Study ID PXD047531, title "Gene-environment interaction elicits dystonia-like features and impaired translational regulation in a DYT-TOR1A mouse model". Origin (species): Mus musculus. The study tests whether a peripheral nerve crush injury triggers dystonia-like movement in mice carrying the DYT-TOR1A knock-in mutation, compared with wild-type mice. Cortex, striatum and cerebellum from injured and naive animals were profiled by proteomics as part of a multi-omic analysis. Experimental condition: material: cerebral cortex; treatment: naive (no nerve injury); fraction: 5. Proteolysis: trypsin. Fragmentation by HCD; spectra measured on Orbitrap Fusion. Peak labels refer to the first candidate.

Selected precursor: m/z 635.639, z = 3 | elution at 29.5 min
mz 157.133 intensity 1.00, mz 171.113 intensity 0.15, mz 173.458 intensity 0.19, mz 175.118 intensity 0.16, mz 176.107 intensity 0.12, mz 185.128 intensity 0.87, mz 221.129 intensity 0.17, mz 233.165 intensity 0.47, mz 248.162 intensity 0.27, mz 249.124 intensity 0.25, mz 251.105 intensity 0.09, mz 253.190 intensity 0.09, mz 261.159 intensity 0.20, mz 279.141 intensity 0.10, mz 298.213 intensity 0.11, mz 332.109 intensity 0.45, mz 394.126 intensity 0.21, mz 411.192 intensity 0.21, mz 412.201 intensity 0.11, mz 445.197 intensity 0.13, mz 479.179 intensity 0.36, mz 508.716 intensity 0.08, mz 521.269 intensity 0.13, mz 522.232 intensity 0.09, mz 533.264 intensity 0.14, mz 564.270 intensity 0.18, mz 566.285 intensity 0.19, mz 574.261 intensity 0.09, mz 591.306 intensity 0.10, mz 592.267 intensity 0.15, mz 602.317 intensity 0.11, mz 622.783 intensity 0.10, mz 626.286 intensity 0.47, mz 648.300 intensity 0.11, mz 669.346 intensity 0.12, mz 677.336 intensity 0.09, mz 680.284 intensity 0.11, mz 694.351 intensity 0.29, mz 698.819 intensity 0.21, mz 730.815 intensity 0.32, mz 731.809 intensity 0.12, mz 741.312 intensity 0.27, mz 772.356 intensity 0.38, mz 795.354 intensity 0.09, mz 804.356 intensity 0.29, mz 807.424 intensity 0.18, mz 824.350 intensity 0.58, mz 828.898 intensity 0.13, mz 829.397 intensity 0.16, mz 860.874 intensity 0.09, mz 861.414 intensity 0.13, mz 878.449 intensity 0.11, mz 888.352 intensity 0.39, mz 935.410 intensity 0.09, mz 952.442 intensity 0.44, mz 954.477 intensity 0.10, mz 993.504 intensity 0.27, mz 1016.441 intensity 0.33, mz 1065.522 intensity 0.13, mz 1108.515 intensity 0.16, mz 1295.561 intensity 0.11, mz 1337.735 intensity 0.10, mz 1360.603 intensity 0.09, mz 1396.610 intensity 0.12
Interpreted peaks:
a2 157.133
b2 185.128
y2 248.162
b3 298.213
TDD internal 332.109
y3 411.192
TDDI internal 445.197
FTDD internal 479.179
y8++ 508.716
y4-NH3 522.232
y10++ 622.783
y5 626.286
y11++ 680.284
y12-CH4SO++ 698.819
y12++ 730.815
y6 741.312
y13-CH4SO++ 772.356
y13-H2O++ 795.354
y13++ 804.356
y7-CH4SO 824.350
y7 888.352
y8-CH4SO 952.442
y8 1016.441
y9-CH4SO 1065.522
Possible sequences:
1) LAIFTDDIKM[Oxidation]DSQM[Dioxidation]TK	fairly high
Modifications: oxidation on M10 and dioxidation on M14
Backbone bonds with an ion: 11 of 15
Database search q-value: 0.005
Protein match: Syntaxin-1B (Stx1b, P61264)
Residues whose order the peaks leave open: L1-A2, D7-I8, S12-Q13, T15-K16